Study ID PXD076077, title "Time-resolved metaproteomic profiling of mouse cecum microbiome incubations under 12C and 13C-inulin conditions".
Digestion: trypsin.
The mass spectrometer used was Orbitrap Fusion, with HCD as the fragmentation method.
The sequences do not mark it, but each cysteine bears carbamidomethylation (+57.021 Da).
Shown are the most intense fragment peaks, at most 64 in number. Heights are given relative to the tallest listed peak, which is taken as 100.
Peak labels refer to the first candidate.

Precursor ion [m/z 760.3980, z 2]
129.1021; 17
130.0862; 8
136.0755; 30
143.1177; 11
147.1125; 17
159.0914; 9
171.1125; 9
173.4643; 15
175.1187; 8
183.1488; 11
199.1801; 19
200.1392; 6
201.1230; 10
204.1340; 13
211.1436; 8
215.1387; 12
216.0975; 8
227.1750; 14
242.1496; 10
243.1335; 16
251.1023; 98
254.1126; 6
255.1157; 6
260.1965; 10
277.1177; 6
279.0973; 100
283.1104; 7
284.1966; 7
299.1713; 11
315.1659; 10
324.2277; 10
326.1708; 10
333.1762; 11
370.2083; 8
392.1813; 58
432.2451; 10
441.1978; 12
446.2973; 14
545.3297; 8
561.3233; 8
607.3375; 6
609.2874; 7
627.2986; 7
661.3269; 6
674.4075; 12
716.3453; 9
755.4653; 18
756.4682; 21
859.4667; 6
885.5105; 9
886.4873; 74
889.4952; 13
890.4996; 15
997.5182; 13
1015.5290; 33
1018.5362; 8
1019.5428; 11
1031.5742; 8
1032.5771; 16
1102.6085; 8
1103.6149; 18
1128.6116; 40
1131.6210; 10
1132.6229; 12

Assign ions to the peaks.
129.10 -> y1-H2O; 130.09 -> y1-NH3; 136.08 -> imm(Y); 147.11 -> y1; 199.18 -> internal-II-CO; 215.14 -> internal-IE-CO; 227.18 -> internal-II; 243.13 -> internal-IE; 251.10 -> a2; 260.20 -> y2; 279.10 -> b2; 326.17 -> internal-PDI; 392.18 -> b3; 441.20 -> internal-PDID; 446.30 -> y4; 561.32 -> y5; 627.30 -> internal-PDIDSV; 674.41 -> y6; 886.49 -> y8; 997.52 -> y9-H2O; 1015.53 -> y9; 1128.61 -> y10

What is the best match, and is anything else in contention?
DYIIEPDIDSVLK (confident, 99%)

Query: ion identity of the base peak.
The peak at m/z 279.0973 is b2: the first 2 residues (DY), charge 1+.

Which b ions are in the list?
b2 and b3.

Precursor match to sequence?
The theoretical m/z is 760.3981, which gives an error of -0.2 ppm.

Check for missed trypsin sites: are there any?
No, none.